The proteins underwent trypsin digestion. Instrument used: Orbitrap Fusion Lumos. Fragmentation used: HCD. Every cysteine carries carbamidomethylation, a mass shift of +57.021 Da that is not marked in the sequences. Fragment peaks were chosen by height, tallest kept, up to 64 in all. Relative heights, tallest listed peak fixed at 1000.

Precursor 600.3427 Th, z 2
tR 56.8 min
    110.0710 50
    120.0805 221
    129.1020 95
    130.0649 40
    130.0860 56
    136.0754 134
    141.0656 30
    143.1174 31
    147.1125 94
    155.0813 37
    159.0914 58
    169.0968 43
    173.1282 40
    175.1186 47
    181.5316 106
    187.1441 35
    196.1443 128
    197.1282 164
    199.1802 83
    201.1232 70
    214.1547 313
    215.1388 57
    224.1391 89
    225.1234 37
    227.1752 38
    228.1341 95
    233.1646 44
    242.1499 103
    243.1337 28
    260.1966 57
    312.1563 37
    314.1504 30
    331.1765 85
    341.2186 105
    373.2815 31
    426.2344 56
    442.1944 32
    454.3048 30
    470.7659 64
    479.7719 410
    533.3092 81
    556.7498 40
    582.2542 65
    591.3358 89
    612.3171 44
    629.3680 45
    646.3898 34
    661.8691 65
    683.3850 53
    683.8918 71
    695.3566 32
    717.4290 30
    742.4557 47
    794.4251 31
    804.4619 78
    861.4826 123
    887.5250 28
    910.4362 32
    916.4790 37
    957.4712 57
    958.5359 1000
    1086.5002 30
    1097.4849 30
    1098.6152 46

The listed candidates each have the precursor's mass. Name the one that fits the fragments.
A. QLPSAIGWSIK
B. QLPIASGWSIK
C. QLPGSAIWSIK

Option C.

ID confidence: 0.99
Identified fragments:
129.10	y1-H2O
130.09	y1-NH3
147.11	y1
155.08	internal-PG
159.09	immonium W
173.13	internal-SI-CO
201.12	internal-SI
214.15	a2
224.14	b2-H2O
225.12	b2-NH3
242.15	b2
260.20	y2
426.23	internal-PGSAI
470.77	y9-H2O++
479.77	y9++
533.31	y4
591.34	p-H2O++
612.32	internal-PGSAIW
629.37	y5-NH3
646.39	y5
717.43	y6
804.46	y7
861.48	y8
958.54	y9